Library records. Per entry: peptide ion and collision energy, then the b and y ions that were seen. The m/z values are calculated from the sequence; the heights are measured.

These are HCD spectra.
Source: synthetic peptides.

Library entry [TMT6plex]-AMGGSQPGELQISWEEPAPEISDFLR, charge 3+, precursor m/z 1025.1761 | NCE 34
{175.119, 9} = y1; {301.207, 3} = b1; {432.248, 4} = b2; {435.271, 17} = y3; {488.759, 13} = y8(2+);
{489.269, 9} = b3; {546.291, 4} = b4; {633.323, 14} = b5; {637.330, 10} = y5; {750.414, 9} = y6;
{761.381, 100} = b6; {976.510, 27} = y8; {1044.498, 35} = b9; {1144.600, 75} = y10; {1157.582, 18} = b10;
{1273.642, 14} = y11; {1285.641, 14} = b11; {1398.725, 4} = b12; {1402.685, 13} = y12; {1588.764, 9} = y13;
{1675.796, 4} = y14

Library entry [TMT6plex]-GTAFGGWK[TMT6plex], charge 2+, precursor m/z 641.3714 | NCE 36
{287.192, 66} = b1; {376.276, 100} = y1; {388.239, 55} = b2; {459.276, 68} = b3; {562.355, 43} = y2;
{606.345, 56} = b4; {619.377, 77} = y3; {663.366, 29} = b5; {676.398, 89} = y4; {720.388, 47} = b6;
{823.466, 65} = y5; {894.503, 39} = y6; {906.467, 32} = b7; {995.551, 29} = y7

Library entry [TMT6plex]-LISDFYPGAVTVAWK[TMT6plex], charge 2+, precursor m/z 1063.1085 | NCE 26
{343.254, 34} = b1; {376.276, 32} = y1; {456.338, 36} = b2; {543.370, 12} = b3; {562.355, 34} = y2;
{579.348, 4} = y9(2+); {633.392, 35} = y3; {658.397, 83} = b4; {732.461, 11} = y4; {805.466, 38} = b5;
{833.508, 19} = y5; {932.577, 8} = y6; {968.529, 100} = b6; {1003.614, 4} = y7; {1060.635, 5} = y8;
{1122.603, 3} = b8; {1157.688, 70} = y9; {1193.640, 6} = b9; {1292.709, 8} = b10; {1320.751, 13} = y10;
{1467.820, 15} = y11; {1492.825, 3} = b12; {1563.862, 3} = b13; {1669.879, 4} = y13

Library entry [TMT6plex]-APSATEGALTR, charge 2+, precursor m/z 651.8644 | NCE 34
{175.119, 18} = y1; {276.167, 3} = y2; {301.207, 87} = b1; {398.260, 3} = b2; {485.292, 3} = b3;
{501.764, 6} = y10(2+); {517.309, 25} = y5; {556.329, 6} = b4; {646.352, 3} = y6; {657.377, 6} = b5;
{747.400, 4} = y7; {786.419, 15} = b6; {818.437, 5} = y8; {843.441, 6} = b7; {905.469, 8} = y9;
{914.478, 21} = b8; {1002.521, 100} = y10; {1027.562, 10} = b9; {1128.610, 7} = b10

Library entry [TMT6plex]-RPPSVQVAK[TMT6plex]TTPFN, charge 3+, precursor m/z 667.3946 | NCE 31
{133.061, 1} = y1; {280.129, 1} = y2; {334.208, 1} = b4(2+); {377.182, 3} = y3; {383.742, 1} = b5(2+);
{386.271, 1} = b1; {447.772, 1} = b6(2+); {478.230, 1} = y4; {483.324, 1} = b2; {497.306, 1} = b7(2+);
{532.824, 1} = b8(2+); {667.388, 100} = y10(2+); {711.453, 1} = b9(2+); {761.977, 1} = b10(2+); {807.956, 1} = y13(2+);
{812.501, 3} = b11(2+); {934.562, 1} = b13(2+); {936.535, 1} = y6; {1007.572, 1} = y7

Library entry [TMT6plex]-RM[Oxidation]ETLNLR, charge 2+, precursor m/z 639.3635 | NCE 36
{175.119, 100} = y1; {288.203, 10} = y2; {386.271, 28} = b1; {402.246, 5} = y3; {495.766, 13} = b6(2+);
{515.330, 15} = y4; {616.378, 36} = y5; {662.349, 5} = b3; {745.420, 18} = y6; {892.456, 8} = y7;
{990.524, 5} = b6; {1103.608, 8} = b7

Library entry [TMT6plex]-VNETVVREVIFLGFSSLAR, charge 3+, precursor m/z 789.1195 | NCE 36
{175.119, 100} = y1; {329.239, 34} = b1; {514.309, 28} = b7(2+); {533.304, 20} = y5; {572.324, 20} = b3;
{673.372, 16} = b4; {684.906, 36} = b10(2+); {737.394, 43} = y7; {758.440, 56} = b11(2+); {772.440, 54} = b5;
{814.982, 38} = b12(2+); {843.493, 67} = b13(2+); {850.478, 26} = y8; {897.517, 38} = y16(2+); {917.027, 15} = b14(2+);
{960.543, 16} = b15(2+); {997.547, 54} = y9; {1004.059, 43} = b16(2+); {1019.060, 59} = y18(2+); {1060.601, 18} = b17(2+);
{1096.120, 44} = b18(2+); {1110.631, 31} = y10; {1338.742, 28} = y12

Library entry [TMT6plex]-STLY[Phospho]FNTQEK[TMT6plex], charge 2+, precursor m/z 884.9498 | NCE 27
{317.202, 54} = b1; {376.276, 100} = y1; {418.250, 48} = b2; {505.318, 40} = y2; {531.334, 35} = b3;
{633.377, 25} = y3; {734.425, 23} = y4; {774.364, 34} = b4; {848.468, 32} = y5; {921.432, 20} = b5;
{995.536, 37} = y6; {1035.475, 16} = b6; {1238.566, 29} = y7; {1264.581, 13} = b8; {1351.650, 21} = y8;
{1393.624, 30} = b9; {1452.697, 21} = y9

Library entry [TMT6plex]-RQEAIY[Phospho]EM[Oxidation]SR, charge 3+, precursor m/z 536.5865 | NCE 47
{175.119, 67} = y1; {193.639, 20} = b1(2+); {257.669, 16} = b2(2+); {262.151, 37} = y2; {322.190, 100} = b3(2+);
{357.708, 60} = b4(2+); {386.271, 21} = b1; {409.186, 2} = y3; {414.250, 68} = b5(2+); {514.330, 4} = b2;
{535.765, 47} = b6(2+); {538.229, 5} = y4; {600.287, 14} = b7(2+); {643.372, 17} = b3; {714.410, 20} = b4;
{827.494, 11} = b5